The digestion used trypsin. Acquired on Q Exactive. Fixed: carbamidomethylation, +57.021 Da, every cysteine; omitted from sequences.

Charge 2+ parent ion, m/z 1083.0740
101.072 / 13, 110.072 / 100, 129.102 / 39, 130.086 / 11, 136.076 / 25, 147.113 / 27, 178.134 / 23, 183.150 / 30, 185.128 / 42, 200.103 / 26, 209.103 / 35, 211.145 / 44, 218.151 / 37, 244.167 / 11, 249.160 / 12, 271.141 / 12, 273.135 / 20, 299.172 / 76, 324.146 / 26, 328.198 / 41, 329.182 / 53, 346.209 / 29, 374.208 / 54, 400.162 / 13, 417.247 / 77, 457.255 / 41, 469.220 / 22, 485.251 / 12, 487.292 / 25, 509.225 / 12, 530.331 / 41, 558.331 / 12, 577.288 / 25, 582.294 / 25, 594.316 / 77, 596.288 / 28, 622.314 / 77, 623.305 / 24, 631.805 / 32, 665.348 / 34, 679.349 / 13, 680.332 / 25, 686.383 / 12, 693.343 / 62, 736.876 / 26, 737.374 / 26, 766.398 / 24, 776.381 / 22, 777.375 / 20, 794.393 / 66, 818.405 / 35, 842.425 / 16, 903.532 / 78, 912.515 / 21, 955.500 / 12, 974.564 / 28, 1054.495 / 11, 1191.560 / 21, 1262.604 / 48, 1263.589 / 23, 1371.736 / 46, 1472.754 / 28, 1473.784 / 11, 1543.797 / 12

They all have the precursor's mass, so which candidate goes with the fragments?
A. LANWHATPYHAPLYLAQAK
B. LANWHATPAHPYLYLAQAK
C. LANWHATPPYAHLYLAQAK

A, peptide LANWHATPYHAPLYLAQAK.

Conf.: 0.99
Peak annotations: 110.072 immonium H, 903.532 y8, 622.314 b5, 594.316 a5, 417.247 y4, 299.172 b3, 794.393 b7, 693.343 b6, 374.208 int PLY, 329.182 y3-NH3, 1262.604 b11, 1371.736 y12, 211.145 int PL, 185.128 b2, 328.198 y3-H2O, 530.331 y5, 457.255 a4, 129.102 y1-H2O, 218.151 y2, 818.405 b14²⁺, 209.103 int HA, 665.348 a6, 631.805 b11²⁺, 183.150 int PL-CO, 346.209 y3, 974.564 y9, 596.288 b10²⁺, 1472.754 b13, 147.113 y1, 737.374 b13²⁺ iso1, 200.103 int AQ, 736.876 b13²⁺, 324.146 int WH, 487.292 int PLYL, 680.332 b12²⁺, 136.076 immonium Y, 766.398 a7, 469.220 int PYHA, 776.381 b7-H2O, 1191.560 b10, 777.375 b7-NH3, 101.072 immonium Q, 271.141 int AQA, 686.383 y12²⁺, 558.331 int PLYLA, 485.251 b4, 509.225 int ANWH, 1054.495 b9, 130.086 y1-NH3